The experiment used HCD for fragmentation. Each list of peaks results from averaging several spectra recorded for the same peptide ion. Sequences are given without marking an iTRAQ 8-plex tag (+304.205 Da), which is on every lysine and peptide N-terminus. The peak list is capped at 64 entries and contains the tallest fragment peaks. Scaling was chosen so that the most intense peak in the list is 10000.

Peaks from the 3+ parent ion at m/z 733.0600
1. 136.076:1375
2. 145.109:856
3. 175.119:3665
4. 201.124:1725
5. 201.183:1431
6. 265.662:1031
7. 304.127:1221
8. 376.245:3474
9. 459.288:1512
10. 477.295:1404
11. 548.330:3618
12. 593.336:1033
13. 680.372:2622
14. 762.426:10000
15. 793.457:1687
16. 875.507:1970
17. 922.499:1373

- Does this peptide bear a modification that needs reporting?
  None.

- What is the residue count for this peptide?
  The peptide is 18 residues long.

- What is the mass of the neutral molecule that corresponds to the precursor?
  2196.158 Da = 3 × (m/z − 1.00728).

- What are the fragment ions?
  175.119 y1 +R | 593.336 y5 | 680.372 y6 +S | 793.457 y7 +L | 922.499 y8 +E | 376.245 b1 +A | 477.295 b2 +T | 548.330 b3 +A | 762.426 b5 +VD | 875.507 b6 +L | 459.288 b2-H2O | 201.124 internal LS

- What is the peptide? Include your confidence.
  ATAVDLLDGDELSSFLAR
Confidence in the match: 99%

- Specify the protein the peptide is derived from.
  Bifunctional aspartokinase/homoserine dehydrogenase 1, chloroplastic (AKHSDH1, Q9SA18), residues 156 to 173.